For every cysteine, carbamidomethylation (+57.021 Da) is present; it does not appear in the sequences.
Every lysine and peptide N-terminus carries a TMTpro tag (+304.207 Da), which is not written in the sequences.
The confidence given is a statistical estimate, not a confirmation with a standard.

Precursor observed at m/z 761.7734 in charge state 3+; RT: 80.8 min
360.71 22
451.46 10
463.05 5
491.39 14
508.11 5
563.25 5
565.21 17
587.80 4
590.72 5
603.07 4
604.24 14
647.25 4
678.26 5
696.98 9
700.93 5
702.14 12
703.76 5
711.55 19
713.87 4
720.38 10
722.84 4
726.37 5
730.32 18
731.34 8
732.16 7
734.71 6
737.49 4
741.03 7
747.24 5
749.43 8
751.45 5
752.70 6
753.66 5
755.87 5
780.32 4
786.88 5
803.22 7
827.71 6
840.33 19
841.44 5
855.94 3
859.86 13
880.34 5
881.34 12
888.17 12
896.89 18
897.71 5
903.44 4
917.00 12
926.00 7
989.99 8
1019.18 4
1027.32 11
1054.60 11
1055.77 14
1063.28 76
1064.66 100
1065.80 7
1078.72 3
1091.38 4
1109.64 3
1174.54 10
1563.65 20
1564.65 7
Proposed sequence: WIFETQPLEDIRK
Confidence: strong, 95%
Other candidates: nothing close
Mods: only the fixed ones | Molecular formula: C94[13C]14H169N21[15N]4O28 | Calculated mass: 2282.2920 Da | Precursor error: +2.8 ppm | Share of listed intensity explained: 25% | Cleavages seen: 8 of 12 | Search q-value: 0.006 | Source protein: Xin actin-binding repeat-containing protein 2 (XIRP2, A4UGR9) | Position in protein: 739-751 | Protein's organism: Homo sapiens | Precursor neutral mass: 2282.298 Da
Assigned peaks: 360.71 is y3²⁺, 1563.65 is b10, 840.33 is y11²⁺, 896.89 is y12²⁺, 604.24 is b2, 491.39 is b5²⁺, 917.00 is b12²⁺, 702.14 is y9²⁺, 720.38 is y3, 1174.54 is y7, 1564.65 is b10 M+1, 880.34 is b4, 751.45 is b3, 587.80 is y7²⁺

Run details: The sample was obtained from Homo sapiens. The study asks how extracellular matrix remodelling in heart failure changes the RNA-binding protein hnRNPC, its localisation to the sarcomeric Z-disk, and alternative splicing. The proteomics part uses hnRNPC immunoprecipitation and TMT-labelled quantitative proteomics. The protease here was trypsin. The fragmentation method was CID, and the measurements were made on Orbitrap Fusion Lumos. Fragment tolerance: 0.5 m/z.